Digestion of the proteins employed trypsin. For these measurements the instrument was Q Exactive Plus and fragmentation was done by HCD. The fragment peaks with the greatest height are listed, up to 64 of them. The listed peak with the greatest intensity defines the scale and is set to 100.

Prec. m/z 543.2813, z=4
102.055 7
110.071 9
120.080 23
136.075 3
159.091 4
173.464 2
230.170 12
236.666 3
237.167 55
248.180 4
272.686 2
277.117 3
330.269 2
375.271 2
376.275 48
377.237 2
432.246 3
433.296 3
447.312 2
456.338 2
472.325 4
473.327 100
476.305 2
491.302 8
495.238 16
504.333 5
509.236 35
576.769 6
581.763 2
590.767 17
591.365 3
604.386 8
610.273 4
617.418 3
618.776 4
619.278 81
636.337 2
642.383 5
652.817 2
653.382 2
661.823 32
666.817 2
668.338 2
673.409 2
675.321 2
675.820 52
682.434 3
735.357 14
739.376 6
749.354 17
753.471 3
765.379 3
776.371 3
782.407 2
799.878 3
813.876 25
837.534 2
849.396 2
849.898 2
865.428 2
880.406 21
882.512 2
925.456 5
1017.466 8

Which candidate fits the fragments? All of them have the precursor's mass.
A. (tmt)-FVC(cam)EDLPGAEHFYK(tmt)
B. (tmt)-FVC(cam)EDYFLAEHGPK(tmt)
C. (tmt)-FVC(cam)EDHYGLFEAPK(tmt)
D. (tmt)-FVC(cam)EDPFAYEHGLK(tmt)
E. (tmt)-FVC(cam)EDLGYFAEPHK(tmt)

C, which is (tmt)-FVC(cam)EDHYGLFEAPK(tmt).

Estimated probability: 99%
Fragment matches:
y2 473.33
b8++ 619.28
y2++ 237.17
b9++ 675.82
y1 376.28
b6++ 509.24
b11++ 813.88
Imm-F 120.08
b5 880.41
b7++ 590.77
b10++ 749.35
cleaved tag 230.17
Imm-H 110.07
b6 1017.47
Imm-E 102.06
b8-H2O++ 610.27
Imm-Y 136.08
int(FE) 277.12
b4 765.38
b2 476.31
y3++ 272.69
b1 377.24
b12++ isotope 849.90
b3 636.34
b9-H2O++ 666.82
b12++ 849.40
y4 673.41
b7-H2O++ 581.76